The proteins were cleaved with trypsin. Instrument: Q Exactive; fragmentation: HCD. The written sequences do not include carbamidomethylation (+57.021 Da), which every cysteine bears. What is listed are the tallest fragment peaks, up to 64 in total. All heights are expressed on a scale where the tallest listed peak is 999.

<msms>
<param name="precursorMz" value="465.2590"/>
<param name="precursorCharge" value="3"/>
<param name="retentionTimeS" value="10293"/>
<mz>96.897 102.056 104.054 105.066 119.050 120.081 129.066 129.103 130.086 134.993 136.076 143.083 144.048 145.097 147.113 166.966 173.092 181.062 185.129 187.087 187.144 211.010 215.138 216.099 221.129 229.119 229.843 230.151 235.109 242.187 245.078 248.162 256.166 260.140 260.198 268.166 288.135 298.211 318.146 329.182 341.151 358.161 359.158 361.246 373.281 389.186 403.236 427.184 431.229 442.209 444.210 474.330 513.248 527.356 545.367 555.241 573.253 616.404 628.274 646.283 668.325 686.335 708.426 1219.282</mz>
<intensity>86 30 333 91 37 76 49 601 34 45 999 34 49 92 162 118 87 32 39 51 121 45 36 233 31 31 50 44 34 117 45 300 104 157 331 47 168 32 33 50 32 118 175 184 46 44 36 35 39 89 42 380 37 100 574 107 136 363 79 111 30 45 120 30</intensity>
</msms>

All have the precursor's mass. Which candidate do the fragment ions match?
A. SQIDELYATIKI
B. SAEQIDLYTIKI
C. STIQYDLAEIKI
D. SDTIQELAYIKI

Result: A, SQIDELYATIKI. In terms of matched b and y ions, the counts are 11 for A, 4 for B, 3 for C and 3 for D.

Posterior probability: 0.99
Peak annotations:
* 260.20 = y2+ +KI
* 373.28 = y3+ +I
* 187.14 = y3++
* 474.33 = y4+ +T
* 545.37 = y5+ +A
* 708.43 = y6+ +Y
* 216.10 = b2+ +SQ
* 329.18 = b3+ +I
* 444.21 = b4+ +D
* 573.25 = b5+ +E
* 686.34 = b6+ +L
* 242.19 = y2-H2O+
* 527.36 = y5-H2O+
* 427.18 = b4-NH3+
* 555.24 = b5-H2O+
* 668.33 = b6-H2O+
* 145.10 = internal AT-CO
* 173.09 = internal AT
* 215.14 = internal TI
* 229.12 = internal ID
* 235.11 = internal YA
* 245.08 = internal DE
* 358.16 = internal IDE
* 102.06 = imm(E)
* 136.08 = imm(Y)
Probably mixed in: TWTAADMAALITK [z=3] - y1+ 147.11, y2+ 248.16, b2+ 288.14, y3+ 361.25, b3+ 389.19, y6+ 616.40, b6+ 646.28